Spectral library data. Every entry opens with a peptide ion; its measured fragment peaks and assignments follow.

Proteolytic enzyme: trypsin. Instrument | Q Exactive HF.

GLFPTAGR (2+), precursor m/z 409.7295
62.483 <13> / 70.066 <277> = imm P / 72.081 <21>
84.045 <11> / 84.081 <34> / 86.097 <227> = imm L/I
110.071 <26> / 120.081 <999> = imm F / 129.103 <38>
136.076 <25> / 143.118 <259> = a(2) / 147.113 <14>
157.134 <11> / 158.092 <21> = y(1)-NH3 / 169.134 <18>
171.113 <140> = b(2) / 173.128 <16> / 175.119 <61> = y(1)
181.098 <11> = internal-PT-H2O / 183.114 <14> / 193.612 <11> = y(4)-H2O++
197.130 <10> / 199.107 <28> = internal-PT / 199.180 <21>
216.135 <12> / 217.134 <77> = internal-FP-CO / 232.141 <24> = y(2)
233.165 <26> / 242.136 <17> = y(5)-H2O++ / 245.129 <47> = internal-FP
245.165 <26> / 251.143 <568> = y(5)++ / 252.136 <16>
273.160 <49> / 286.152 <15> = y(3)-NH3 / 303.178 <76> = y(3)
315.672 <16> = y(6)-H2O++ / 318.180 <22> = b(3) / 322.188 <14>
324.677 <85> = y(6)++ / 344.196 <12> / 386.214 <30> = y(4)-H2O
400.729 <20> = prec-H2O++ / 404.165 <13> / 404.225 <218> = y(4)
414.212 <23> / 439.240 <13> / 441.247 <15>
457.254 <14> / 462.252 <13> / 483.264 <37> = y(5)-H2O
484.252 <21> = y(5)-NH3 / 501.278 <624> = y(5) / 572.355 <12>
648.344 <55> = y(6)
ID confidence: 0.99

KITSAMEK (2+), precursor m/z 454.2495
69.046 <26> / 70.066 <28> / 72.642 <18>
74.061 <28> / 74.569 <16> / 84.081 <905> = imm K-NH3
86.061 <42> / 86.097 <75> = imm L/I / 101.108 <54> = a(1)
102.056 <51> = imm E / 104.054 <38> = imm M / 113.071 <55>
129.102 <999> = y(1)-H2O / 130.086 <126> = y(1)-NH3 / 131.082 <154>
141.066 <73> / 145.097 <22> / 147.113 <154> = y(1)
157.060 <20> / 159.076 <130> / 167.082 <34>
173.092 <26> / 175.119 <61> / 197.165 <195>
212.103 <56> / 214.191 <34> = a(2) / 218.779 <22>
224.176 <27> = b(2)-H2O / 225.160 <53> = b(2)-NH3 / 240.136 <30>
242.113 <32> = internal-TSA-H2O / 242.186 <65> = b(2) / 258.146 <82> = y(2)-H2O
260.124 <66> = internal-TSA / 274.367 <18> / 276.156 <94> = y(2)
283.158 <90> / 290.114 <27> / 304.531 <18>
322.186 <46> / 340.672 <78> / 343.233 <26> = b(3)
376.190 <195> / 391.165 <42> = internal-TSAM / 407.197 <63> = y(3)
415.692 <27> / 417.710 <26> / 426.714 <128>
428.703 <36> / 436.729 <29> / 437.227 <35>
445.239 <27> = prec-H2O++ / 445.735 <171> = prec-NH3++ / 446.223 <161>
450.284 <92> / 478.234 <49> = y(4) / 501.300 <29> = b(5)
502.194 <29> / 520.208 <37> / 565.297 <75>
648.297 <24> = y(6)-H2O / 666.312 <507> = y(6) / 668.309 <38>
680.336 <128> / 718.604 <22> / 751.376 <112>
761.386 <21> = b(7) / 779.394 <141> = y(7)
ID confidence: 0.99

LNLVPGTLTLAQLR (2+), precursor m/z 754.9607
104.053 <16> / 110.071 <22> / 120.081 <42>
129.102 <22> / 130.086 <11> / 136.076 <36>
147.113 <16> / 159.091 <12> / 169.134 <12> = internal-VP-CO
175.119 <29> = y(1) / 183.113 <19> / 183.150 <14>
185.164 <22> = internal-LV-CO / 186.087 <24> / 197.128 <30> = internal-VP
200.139 <30> = a(2) / 201.123 <17> / 211.108 <23> = b(2)-NH3
213.159 <15> = internal-LV / 215.138 <12> = internal-TL / 228.134 <496> = b(2)
235.107 <11> / 242.150 <31> = internal-QL / 245.076 <11>
256.128 <10> = internal-PGT / 260.107 <12> / 296.196 <24>
303.712 <11> / 313.224 <23> = a(3) / 323.209 <15> = b(3)-H2O
327.202 <31> = internal-NLV / 332.123 <14> / 341.218 <395> = b(3)
355.198 <10> = internal-VPGT / 395.268 <38> / 412.292 <41> = a(4)
413.290 <10> / 440.286 <33> = b(4) / 487.297 <14> = y(4)
526.315 <10> = y(10)-H2O++ / 526.819 <19> / 535.319 <41> = y(10)++
553.326 <16> / 584.855 <12> = y(11)++ / 600.379 <14> = y(5)
678.322 <12> / 701.438 <38> / 702.432 <16>
707.933 <21> / 814.510 <19> = y(7) / 816.374 <17>
846.458 <11> / 906.437 <18> / 915.572 <12>
923.494 <11> / 972.576 <32> = y(9) / 1020.562 <11>
1025.594 <11> / 1051.611 <17> / 1052.598 <37> = y(10)-NH3
1053.617 <11> / 1069.635 <999> = y(10) / 1088.554 <11>
1095.578 <26> / 1105.647 <43> / 1152.561 <14>
1168.701 <35> = y(11) / 1239.605 <13> / 1240.586 <12>
ID confidence: 0.99

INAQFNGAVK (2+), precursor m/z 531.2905
84.045 <12> = imm Q-NH3 / 84.081 <39> = imm K-NH3 / 86.097 <999> = imm L/I
87.056 <20> = imm N / 88.040 <29> / 89.071 <11>
101.071 <33> = imm Q / 120.081 <25> = imm F / 124.039 <21>
129.102 <63> = y(1)-H2O / 130.086 <35> = y(1)-NH3 / 131.118 <20>
141.066 <12> / 141.102 <37> / 147.113 <80> = y(1)
155.081 <13> / 158.093 <45> = internal-NA-CO / 175.119 <18>
183.112 <114> / 186.087 <46> = internal-NA / 200.103 <29> = internal-AQ
200.139 <64> = a(2) / 211.107 <117> = b(2)-NH3 / 228.134 <333> = b(2)
243.108 <29> = internal-NGA / 244.165 <19> / 246.181 <61> = y(2)
254.149 <30> / 280.091 <14> / 281.163 <17> = b(3)-H2O
282.145 <20> = b(3)-NH3 / 286.154 <16> / 297.120 <18>
299.171 <179> = b(3) / 314.145 <37> = internal-NAQ / 316.197 <20>
317.217 <18> = y(3) / 342.177 <17> = internal-NGAV / 345.156 <12>
365.178 <10> / 373.152 <16> / 373.199 <22>
373.697 <25> = y(7)-NH3++ / 374.239 <73> = y(4) / 382.204 <15> = y(7)++
390.175 <32> = internal-QFN / 409.214 <15> / 410.202 <29> = b(4)-NH3
422.716 <13> / 430.169 <23> / 456.186 <10>
471.252 <13> = y(5)-NH3 / 472.220 <12> / 487.285 <11>
488.283 <102> = y(5) / 501.208 <25> / 518.225 <12>
557.270 <11> = b(5)-NH3 / 572.254 <15> / 589.273 <17>
600.271 <15> / 601.363 <16> / 604.222 <11>
635.351 <334> = y(6) / 669.273 <10> / 686.287 <11>
688.337 <11> = b(6) / 730.390 <15> / 745.399 <29>
746.385 <94> = y(7)-NH3 / 763.407 <109> = y(7) / 817.420 <14> = y(8)-NH3
819.405 <22> / 834.270 <15> / 834.447 <252> = y(8)
844.428 <23> / 859.437 <12> / 914.439 <25>
931.461 <30> = y(9)-NH3 / 932.450 <15> / 948.488 <129> = y(9)
959.443 <19>
ID confidence: 0.99

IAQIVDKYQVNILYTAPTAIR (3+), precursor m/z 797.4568
173.128 <36> / 175.119 <98> = y(1) / 185.128 <77> = b(2)
185.165 <58> = internal-IV-CO / 197.128 <31> / 200.104 <47> = internal-AQ
200.139 <71> = internal-QV-CO / 201.123 <50> / 213.160 <66> = internal-IV
214.119 <59> = internal-VN / 214.155 <43> = internal-QI-CO / 228.134 <82> = internal-QV
242.149 <49> = internal-QI / 244.130 <32> = internal-DK / 249.159 <36>
272.161 <58> / 279.174 <34> = y(5)++ / 292.129 <34> = internal-YQ
311.171 <31> / 313.148 <29> / 313.187 <324> = b(3)
341.219 <32> = internal-QIV / 398.277 <46> = a(4) / 412.255 <45> = internal-AQIV
426.272 <108> = b(4) / 510.263 <69> / 523.288 <32>
525.341 <54> = b(5) / 527.275 <30> / 530.295 <83> = b(9)++
540.314 <51> = y(5)-NH3 / 544.788 <38> / 557.340 <478> = y(5)
579.829 <53> = b(10)++ / 580.819 <31> / 617.301 <33>
623.348 <33> / 628.379 <320> = y(6) / 628.842 <39>
633.337 <34> / 634.319 <57> / 636.852 <109> = b(11)++
640.365 <47> = b(6) / 648.369 <43> / 679.383 <46>
693.390 <102> = b(12)++ / 710.381 <30> / 719.402 <40>
729.425 <580> = y(7) / 733.382 <52> / 747.408 <39>
748.371 <45> / 749.362 <40> / 762.386 <41>
771.373 <31> / 785.415 <40> / 789.424 <42>
816.457 <258> / 830.408 <31> / 844.425 <28>
846.462 <28> / 847.432 <89> / 849.415 <72>
861.450 <64> / 863.427 <28> / 874.476 <51> = y(8)-H2O
892.488 <999> = y(8) / 913.503 <29> / 915.510 <31>
917.500 <32> = b(16)++ / 925.457 <105> / 931.527 <69> = b(8)
943.487 <35> / 946.502 <29> / 947.478 <41>
957.502 <29> / 960.513 <102> / 974.518 <43>
987.556 <45> = y(9)-H2O / 1005.572 <568> = y(9) / 1031.546 <54>
1034.501 <41> / 1035.547 <128> / 1059.583 <137> = b(9)
1073.586 <45> / 1095.562 <137> / 1105.537 <60>
1111.564 <28> / 1118.658 <89> = y(10) / 1158.650 <98> = b(10)
1159.635 <97> / 1223.617 <83> / 1232.706 <85> = y(11)
1233.689 <60> / 1255.659 <36> = b(11)-NH3 / 1272.696 <98> = b(11)
1331.755 <28> / 1332.754 <29> / 1383.643 <28>
1385.757 <41>
ID confidence: 0.99

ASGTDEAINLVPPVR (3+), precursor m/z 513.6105
110.071 <32> / 120.081 <61> / 129.102 <42>
131.082 <25> = a(2) / 136.075 <13> / 141.066 <34> = b(2)-H2O
147.113 <20> / 157.134 <11> / 158.093 <19> = y(1)-NH3
159.076 <27> = b(2) / 169.061 <35> / 169.134 <10> = internal-VP-CO
175.119 <102> = y(1) / 177.102 <37> / 183.112 <17>
185.166 <13> / 186.087 <117> / 186.124 <21> = y(3)++
197.129 <13> = internal-VP / 200.140 <41> = internal-IN-CO / 205.097 <15>
216.099 <32> = b(3) / 228.134 <48> = internal-IN / 234.626 <13>
234.650 <111> = y(4)++ / 240.133 <20> / 257.159 <10> = y(2)-NH3
271.141 <31> / 274.187 <206> = y(2) / 299.171 <16> = internal-AIN
301.186 <21> / 311.207 <12> / 312.191 <18>
315.166 <30> / 316.113 <12> = internal-DEA / 327.166 <11>
354.215 <18> = y(3)-NH3 / 361.137 <11> = internal-SGTD / 371.240 <76> = y(3)
383.195 <11> / 405.232 <17> / 408.260 <29>
430.197 <16> / 432.173 <15> = b(5) / 446.234 <21>
450.281 <32> = y(4)-H2O / 451.269 <55> = y(4)-NH3 / 468.293 <999> = y(4)
499.577 <11> / 520.293 <12> / 523.285 <11>
530.303 <28> / 536.283 <13> / 543.203 <46> = b(6)-H2O
559.323 <42> / 561.216 <24> = b(6) / 567.363 <103> = y(5)
575.307 <16> / 575.808 <16> / 583.268 <13>
595.311 <15> / 596.220 <12> / 614.240 <62> = b(7)-H2O
616.362 <16> / 627.836 <47> / 632.251 <71> = b(7)
643.386 <56> / 645.403 <12> / 656.298 <16>
657.364 <10> / 667.324 <12> / 672.401 <44>
677.375 <15> / 680.448 <39> = y(6) / 682.351 <12>
696.347 <16> / 700.315 <12> / 708.389 <13>
714.379 <43> / 717.343 <13> = a(8) / 727.325 <39> = b(8)-H2O
745.335 <40> = b(8) / 746.329 <20> / 788.344 <15>
794.489 <64> = y(7) / 809.465 <44> / 814.379 <15>
820.457 <20> / 824.345 <22> / 831.385 <11> = a(9)
841.359 <33> / 842.360 <41> = b(9)-NH3 / 859.380 <103> = b(9)
901.419 <11> / 928.481 <15> / 940.496 <33>
954.453 <28> = b(10)-H2O / 972.457 <64> = b(10) / 981.485 <18>
1039.572 <25>
ID confidence: 0.99